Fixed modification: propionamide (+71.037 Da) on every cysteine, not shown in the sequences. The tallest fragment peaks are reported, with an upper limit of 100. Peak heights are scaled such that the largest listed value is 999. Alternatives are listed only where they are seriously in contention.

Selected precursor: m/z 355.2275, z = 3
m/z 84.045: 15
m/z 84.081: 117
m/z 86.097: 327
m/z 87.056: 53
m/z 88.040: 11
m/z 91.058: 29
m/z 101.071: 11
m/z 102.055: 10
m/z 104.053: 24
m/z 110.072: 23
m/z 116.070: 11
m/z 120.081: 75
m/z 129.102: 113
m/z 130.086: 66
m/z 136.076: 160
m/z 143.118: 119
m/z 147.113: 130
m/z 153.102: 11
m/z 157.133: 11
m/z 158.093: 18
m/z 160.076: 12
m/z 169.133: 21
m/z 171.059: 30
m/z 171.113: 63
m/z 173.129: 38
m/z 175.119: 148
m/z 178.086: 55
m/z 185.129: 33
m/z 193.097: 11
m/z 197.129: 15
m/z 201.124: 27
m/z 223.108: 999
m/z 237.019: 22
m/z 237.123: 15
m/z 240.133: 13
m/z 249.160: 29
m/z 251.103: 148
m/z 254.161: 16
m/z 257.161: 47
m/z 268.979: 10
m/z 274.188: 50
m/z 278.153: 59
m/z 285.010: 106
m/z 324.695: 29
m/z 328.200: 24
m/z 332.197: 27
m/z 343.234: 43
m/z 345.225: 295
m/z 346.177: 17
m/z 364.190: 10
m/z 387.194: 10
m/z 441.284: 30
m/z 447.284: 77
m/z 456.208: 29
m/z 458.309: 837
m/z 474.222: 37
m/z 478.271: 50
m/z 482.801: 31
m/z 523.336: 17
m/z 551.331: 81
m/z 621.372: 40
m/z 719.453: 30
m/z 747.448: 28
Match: VAPRPSIPVK
Assignment confidence: 90%
Modified residues: none; Molecular formula: C49H86N14O12; Calculated mass: 1062.6550 Da; Error: +5.4 ppm; Explained intensity: 22%; Bond coverage: 4 of 9; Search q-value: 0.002; Protein match: Histone-lysine N-methyltransferase 2A (KMT2A, Q03164); Protein positions: 1347-1356; Organism: Homo sapiens
Identified fragments: {"84.08": "Imm-K-NH3", "86.10": "Imm-L/I", "129.10": "y1-H2O", "130.09": "y1-NH3", "143.12": "a2", "147.11": "y1", "153.10": "b2-H2O", "171.11": "b2", "343.23": "y3", "447.28": "y8^2+", "482.80": "y9^2+"}

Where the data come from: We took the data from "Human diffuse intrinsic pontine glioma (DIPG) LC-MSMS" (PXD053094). The biological material was derived from Homo sapiens. Recorded for this sample: material: anti-Flag immunoprecipitate from whole-cell lysate; extract: Flag affinity pull-down, SDS-PAGE gel bands. Proteolysis: trypsin. Acquisition details: instrument Q Exactive HF, fragmentation HCD.